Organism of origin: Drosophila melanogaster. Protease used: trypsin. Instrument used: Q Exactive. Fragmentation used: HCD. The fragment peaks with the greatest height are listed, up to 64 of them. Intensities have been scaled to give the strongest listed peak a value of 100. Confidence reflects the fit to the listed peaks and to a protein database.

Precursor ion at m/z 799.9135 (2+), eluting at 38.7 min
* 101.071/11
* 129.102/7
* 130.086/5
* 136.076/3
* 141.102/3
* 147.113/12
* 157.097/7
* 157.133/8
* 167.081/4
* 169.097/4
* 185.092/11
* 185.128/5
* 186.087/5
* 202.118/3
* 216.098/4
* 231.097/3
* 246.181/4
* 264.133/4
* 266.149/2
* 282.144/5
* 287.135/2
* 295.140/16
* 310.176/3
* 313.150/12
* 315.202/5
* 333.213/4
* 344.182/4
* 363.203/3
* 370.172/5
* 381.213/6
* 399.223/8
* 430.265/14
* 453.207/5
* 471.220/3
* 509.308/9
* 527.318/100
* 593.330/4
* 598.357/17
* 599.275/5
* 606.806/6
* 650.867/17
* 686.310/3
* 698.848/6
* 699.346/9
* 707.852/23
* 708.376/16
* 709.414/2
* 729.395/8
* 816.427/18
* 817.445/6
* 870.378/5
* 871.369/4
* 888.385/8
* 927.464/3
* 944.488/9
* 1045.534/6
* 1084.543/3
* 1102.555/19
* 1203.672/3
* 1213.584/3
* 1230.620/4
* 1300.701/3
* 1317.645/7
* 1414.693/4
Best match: LAPSQGTQSMAPPSVK
Probability correct: 99%
PTMs: none
Precursor error: -0.6 ppm
Share of listed intensity explained: 81%
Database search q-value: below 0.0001
Order not shown by the fragments: L1-A2
Fragment annotation: y1 147.113, y2 246.181, y3 333.213, y4 430.265, y5 527.318, y6 598.357, y7 729.395, y8 816.427, y9 944.488, y10 1045.534, y11 1102.555, y12 1230.620, y13 1317.645, y14 1414.693, y14++ 707.852, b2 185.128, y1-H2O 129.102, y1-NH3 130.086, y3-H2O 315.202, y5-H2O 509.308, y9-NH3 927.464, y11-H2O 1084.543, y12-NH3 1213.584, y12-H2O++ 606.806, y14-H2O++ 698.848, y14-NH3++ 699.346, a2 157.133, internal-AP-CO 141.102, internal-PS-CO 157.097, internal-PS-H2O 167.081, internal-AP 169.097, internal-PS 185.092, internal-QG 186.087, internal-SQ 216.098, internal-PPS-H2O 264.133, internal-APP 266.149, internal-PPS 282.144, internal-QGT 287.135, internal-PSQ-H2O 295.140, internal-PSQ 313.150, internal-PSQG 370.172, internal-PPSV 381.213, internal-PSQGT 471.220, internal-PSQGTQ 599.275, immonium Q 101.071